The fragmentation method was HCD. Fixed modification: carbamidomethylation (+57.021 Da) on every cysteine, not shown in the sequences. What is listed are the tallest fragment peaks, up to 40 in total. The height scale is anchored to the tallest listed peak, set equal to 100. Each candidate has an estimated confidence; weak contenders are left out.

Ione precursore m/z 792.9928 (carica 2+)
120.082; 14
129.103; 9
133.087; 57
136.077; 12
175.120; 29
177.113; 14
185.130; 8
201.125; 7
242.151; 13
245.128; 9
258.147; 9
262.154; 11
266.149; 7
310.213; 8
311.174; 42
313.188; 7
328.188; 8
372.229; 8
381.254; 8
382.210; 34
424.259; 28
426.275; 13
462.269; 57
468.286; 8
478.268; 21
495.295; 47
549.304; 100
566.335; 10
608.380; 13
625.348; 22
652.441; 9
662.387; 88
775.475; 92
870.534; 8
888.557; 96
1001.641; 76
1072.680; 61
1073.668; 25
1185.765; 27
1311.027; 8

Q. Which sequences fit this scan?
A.
1. ASLGALALLLLSSLSR	0.95

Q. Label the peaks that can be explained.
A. 175.120 (y1), 262.154 (y2), 462.269 (y4), 549.304 (y5), 662.387 (y6), 775.475 (y7), 888.557 (y8), 1001.641 (y9), 1072.680 (y10), 1185.765 (y11), 245.128 (y2-17), 311.174 (b4-18), 382.210 (b5-18), 495.295 (b6-18), 566.335 (b7-18), 185.130 (int(AL)), 201.125 (int(SL)), 242.151 (int(LGA)), 258.147 (int(SLG)), 313.188 (int(GALA))